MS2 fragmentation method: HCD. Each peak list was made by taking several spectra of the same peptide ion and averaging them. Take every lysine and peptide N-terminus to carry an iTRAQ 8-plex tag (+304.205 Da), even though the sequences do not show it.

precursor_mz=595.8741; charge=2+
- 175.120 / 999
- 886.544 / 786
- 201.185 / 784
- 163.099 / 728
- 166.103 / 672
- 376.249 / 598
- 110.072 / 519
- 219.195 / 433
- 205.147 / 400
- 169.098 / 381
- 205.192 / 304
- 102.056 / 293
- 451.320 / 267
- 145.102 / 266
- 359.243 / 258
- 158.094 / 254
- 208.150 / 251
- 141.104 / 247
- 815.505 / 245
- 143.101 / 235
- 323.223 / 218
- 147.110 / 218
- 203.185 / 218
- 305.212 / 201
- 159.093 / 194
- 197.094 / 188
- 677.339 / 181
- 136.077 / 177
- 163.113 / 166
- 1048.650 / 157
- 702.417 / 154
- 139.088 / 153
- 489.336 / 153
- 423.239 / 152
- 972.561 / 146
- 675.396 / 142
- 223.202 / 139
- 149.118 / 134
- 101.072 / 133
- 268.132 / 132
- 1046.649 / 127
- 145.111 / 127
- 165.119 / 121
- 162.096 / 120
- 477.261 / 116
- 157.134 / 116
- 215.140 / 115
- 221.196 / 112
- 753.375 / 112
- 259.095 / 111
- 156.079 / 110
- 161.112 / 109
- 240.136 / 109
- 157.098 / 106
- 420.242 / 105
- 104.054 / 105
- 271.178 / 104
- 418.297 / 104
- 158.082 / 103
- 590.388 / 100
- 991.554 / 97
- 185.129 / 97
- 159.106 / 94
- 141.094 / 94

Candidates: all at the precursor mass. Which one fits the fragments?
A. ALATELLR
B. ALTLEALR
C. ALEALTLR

B, ALTLEALR. Number of matched b and y ions: 5 for A, 7 for B and 5 for C.

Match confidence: almost certain
Fragment ions: 175.120 y1, 376.249 b1, 102.056 E immonium, 359.243 y3, 158.094 y1-NH3, 815.505 y7, 305.212 whole tag, 702.417 y6, 489.336 b2, 271.178 y2-NH3, 590.388 b3